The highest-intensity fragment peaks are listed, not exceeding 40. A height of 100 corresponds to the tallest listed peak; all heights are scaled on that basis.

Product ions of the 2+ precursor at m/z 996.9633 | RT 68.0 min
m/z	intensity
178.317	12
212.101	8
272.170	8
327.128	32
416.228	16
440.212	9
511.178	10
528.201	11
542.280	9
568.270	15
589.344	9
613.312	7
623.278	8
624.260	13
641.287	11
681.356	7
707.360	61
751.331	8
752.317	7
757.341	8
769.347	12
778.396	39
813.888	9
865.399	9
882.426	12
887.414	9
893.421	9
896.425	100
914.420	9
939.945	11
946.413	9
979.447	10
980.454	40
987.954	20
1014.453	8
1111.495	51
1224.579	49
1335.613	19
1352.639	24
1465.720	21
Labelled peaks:
m/z 212.101: internal PN
m/z 327.128: internal PND
m/z 416.228: y3
m/z 440.212: internal PNDL
m/z 511.178: b5-NH3
m/z 528.201: b5
m/z 542.280: internal PGHHL
m/z 568.270: internal PNDLQ
m/z 623.278: b6-H2O
m/z 624.260: b6-NH3
m/z 641.287: b6
m/z 681.356: internal PNDLQL
m/z 707.360: y6
m/z 751.331: b7-H2O
m/z 752.317: b7-NH3
m/z 769.347: b7
m/z 778.396: y7
m/z 865.399: b8-NH3
m/z 882.426: b8
m/z 887.414: y16-H2O(2+)
m/z 893.421: y8
m/z 896.425: y16(2+)
m/z 914.420: b17(2+)
m/z 939.945: y17(2+)
m/z 980.454: y9
m/z 987.954: prec-H2O(2+)
m/z 1111.495: y10
m/z 1224.579: y11
m/z 1335.613: y12-NH3
m/z 1352.639: y12
m/z 1465.720: y13
Proposed sequence: NSPNDLQLMSDAPGHHLF
Confidence: very strong, 99%
Modifications: none | Elemental formula: C86H129N25O28S | Calculated monoisotopic mass: 1991.9160 Da | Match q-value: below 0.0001 | Termini: one end was not made by the enzyme | Stretches of unproven order: P3-D5, P13-H15, H16-L17

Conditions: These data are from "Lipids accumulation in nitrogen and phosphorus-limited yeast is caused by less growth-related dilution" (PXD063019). The study's record names Yarrowia lipolytica and Rhodotorula toruloides. Sample conditions: strain: IFO0880; material: cells; method: label-free data-dependent acquisition, Orbitrap Fusion Lumos. Digestion of the proteins employed trypsin. The peptide ions were fragmented by HCD.